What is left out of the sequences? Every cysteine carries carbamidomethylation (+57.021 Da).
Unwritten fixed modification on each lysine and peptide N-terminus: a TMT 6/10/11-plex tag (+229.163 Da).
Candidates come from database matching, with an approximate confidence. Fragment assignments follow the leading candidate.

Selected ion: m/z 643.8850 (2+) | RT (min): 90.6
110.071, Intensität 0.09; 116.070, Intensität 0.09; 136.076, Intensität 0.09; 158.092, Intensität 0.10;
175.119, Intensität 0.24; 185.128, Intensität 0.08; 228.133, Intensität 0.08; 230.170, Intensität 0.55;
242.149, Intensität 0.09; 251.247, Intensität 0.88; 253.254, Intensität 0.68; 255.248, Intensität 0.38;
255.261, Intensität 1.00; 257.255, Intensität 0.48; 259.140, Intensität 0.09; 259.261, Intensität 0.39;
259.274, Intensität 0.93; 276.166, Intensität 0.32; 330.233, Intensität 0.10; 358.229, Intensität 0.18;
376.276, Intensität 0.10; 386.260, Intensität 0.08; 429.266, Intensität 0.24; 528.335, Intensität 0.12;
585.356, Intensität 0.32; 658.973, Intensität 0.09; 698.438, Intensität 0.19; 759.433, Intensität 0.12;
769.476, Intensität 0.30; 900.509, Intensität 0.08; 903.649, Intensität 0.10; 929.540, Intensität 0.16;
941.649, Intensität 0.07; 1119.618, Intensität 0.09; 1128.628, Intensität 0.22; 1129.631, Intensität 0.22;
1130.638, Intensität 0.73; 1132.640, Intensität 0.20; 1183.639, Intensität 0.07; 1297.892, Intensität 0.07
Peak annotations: 158.09 y1-17, 175.12 y1, 228.13 int AVG, 230.17 tag ion, 242.15 int GIA, 259.14 y2-17, 276.17 y2, 330.23 a1, 358.23 b1, 429.27 b2, 528.34 b3, 585.36 b4, 698.44 b5, 759.43 y7, 769.48 b6, 929.54 y9
Proposed peptide: QAVGIALETR
Confidence in the match: high
Other contenders: n/a
Molecular formula: C53[13C]4H100N15[15N]O17; Precursor error: -0.2 ppm; Explained intensity: 31%; Order not shown by the fragments: L7-E8

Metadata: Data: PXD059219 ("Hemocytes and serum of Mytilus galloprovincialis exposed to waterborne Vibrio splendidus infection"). Sample species: Mytilus galloprovincialis. The sample: run type: fraction series; material: hemocytes; tmt mix: 5 control and 5 Vibrio splendidus infected pools; fraction: high pH fraction 4. Digest: trypsin. Acquisition was done on LTQ Orbitrap Elite.